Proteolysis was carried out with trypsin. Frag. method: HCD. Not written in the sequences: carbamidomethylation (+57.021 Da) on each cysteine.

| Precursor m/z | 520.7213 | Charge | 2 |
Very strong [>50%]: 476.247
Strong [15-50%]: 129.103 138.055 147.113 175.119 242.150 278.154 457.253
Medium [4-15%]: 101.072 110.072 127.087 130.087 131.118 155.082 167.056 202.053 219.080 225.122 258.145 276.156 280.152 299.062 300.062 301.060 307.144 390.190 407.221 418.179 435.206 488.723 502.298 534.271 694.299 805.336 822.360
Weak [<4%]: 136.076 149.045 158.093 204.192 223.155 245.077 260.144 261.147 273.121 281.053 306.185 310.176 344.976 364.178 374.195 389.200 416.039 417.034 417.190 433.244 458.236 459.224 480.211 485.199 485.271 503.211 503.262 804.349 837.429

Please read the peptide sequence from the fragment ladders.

The uncharged mass of the precursor at m/z 520.7213 (2+) is 1039.428 Da.

y ladder (C-terminus first), start = water + proton (19.018):
y1 147.113: +128.095 = K
y2 307.144: +160.031 = C(+57.02)
y3 435.206: +128.062 = Q
y4 534.271: +99.065 = V
y5 694.299: +160.028 = C(+57.02)
y6 822.360: +128.061 = Q
Spacing between the final y ion and MH+: 218.08 = possibly A + M(+15.99), or M + S

That gives (218.08 Da)QCVQCK; these steps do not settle the rest.

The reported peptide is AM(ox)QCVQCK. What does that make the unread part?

Gap 218.08 -> AM(ox) (218.073)
The peptide's calculated mass is 1039.425 Da.

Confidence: 99%
Fragment matches:
Imm-Q 101.072
y1-H2O 129.103
y1-NH3 130.087
y1 147.113
b2-CH4SO 155.082
b2 219.080
y2 307.144
y3-H2O 417.190
y3-NH3 418.179
y3 435.206
y7++ 485.199
precursor-CH4SO++ 488.723
y4 534.271
y5 694.299
y6-NH3 805.336
y6 822.360